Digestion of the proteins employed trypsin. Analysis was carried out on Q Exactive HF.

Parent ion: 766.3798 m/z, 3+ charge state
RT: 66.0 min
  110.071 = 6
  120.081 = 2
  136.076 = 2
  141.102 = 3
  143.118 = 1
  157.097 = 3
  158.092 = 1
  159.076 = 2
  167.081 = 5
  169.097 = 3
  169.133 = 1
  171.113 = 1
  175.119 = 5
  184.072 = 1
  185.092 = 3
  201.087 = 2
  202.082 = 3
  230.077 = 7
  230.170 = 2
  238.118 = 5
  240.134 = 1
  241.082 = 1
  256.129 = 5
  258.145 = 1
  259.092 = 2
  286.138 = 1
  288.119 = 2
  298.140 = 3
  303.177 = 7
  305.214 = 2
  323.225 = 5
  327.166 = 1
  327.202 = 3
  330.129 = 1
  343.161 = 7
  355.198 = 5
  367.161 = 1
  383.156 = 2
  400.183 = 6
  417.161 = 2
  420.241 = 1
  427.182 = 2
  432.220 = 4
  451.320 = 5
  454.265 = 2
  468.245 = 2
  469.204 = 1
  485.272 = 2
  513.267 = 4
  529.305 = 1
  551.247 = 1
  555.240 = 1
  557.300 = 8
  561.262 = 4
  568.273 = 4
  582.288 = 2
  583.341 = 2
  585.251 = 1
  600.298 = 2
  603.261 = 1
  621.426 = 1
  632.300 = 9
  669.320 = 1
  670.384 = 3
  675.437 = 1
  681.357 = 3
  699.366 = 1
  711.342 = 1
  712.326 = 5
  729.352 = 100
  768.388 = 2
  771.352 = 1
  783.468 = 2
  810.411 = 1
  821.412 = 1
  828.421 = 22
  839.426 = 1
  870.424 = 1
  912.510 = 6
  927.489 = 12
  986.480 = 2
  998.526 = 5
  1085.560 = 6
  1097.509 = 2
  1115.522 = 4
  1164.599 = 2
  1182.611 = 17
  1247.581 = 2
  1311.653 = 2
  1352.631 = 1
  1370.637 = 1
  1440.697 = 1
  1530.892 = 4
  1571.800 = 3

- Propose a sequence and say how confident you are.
  NDLGLSVSAEEPSAVVPAEEQR
Estimated probability: 0.99

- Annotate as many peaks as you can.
    175.119 y1
  303.177 y2
  432.220 y3
  561.262 y4
  632.300 y5
  729.352 y6
  828.421 y7
  927.489 y8
  998.526 y9
  1085.560 y10
  1182.611 y11
  1311.653 y12
  1440.697 y13
  230.077 b2
  343.161 b3
  400.183 b4
  513.267 b5
  600.298 b6
  699.366 b7
  986.480 b10
  1115.522 b11
  1370.637 b14
  158.092 y1-17
  711.342 y6-18
  712.326 y6-17
  810.411 y7-18
  1164.599 y11-18
  383.156 b4-17
  582.288 b6-18
  681.357 b7-18
  768.388 b8-18
  839.426 b9-18
  1097.509 b11-18
  1352.631 b14-18
  202.082 a2
  485.272 a5
  141.102 PA-28 internal
  143.118 LG-28 internal
  157.097 PS-28 internal
  159.076 SA internal
  167.081 PS-18 internal
  169.097 PA internal
  171.113 LG internal
  185.092 PS internal
  201.087 AE internal
  238.118 PSA-18 internal
  240.134 GLS-18 internal
  241.082 EE-18 internal
  256.129 PSA internal
  258.145 GLS internal
  259.092 EE internal
  286.138 DLG internal
  288.119 SAE internal
  298.140 PAE internal
  330.129 AEE internal
  355.198 PSAV internal
  417.161 SAEE internal
  427.182 AEEP internal
  454.265 PSAVV internal
  555.240 PAEEQ internal

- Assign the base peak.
  Identity of m/z 729.352: y6 - the last 6 residues (PAEEQR), charge 1+.

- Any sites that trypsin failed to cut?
  Zero.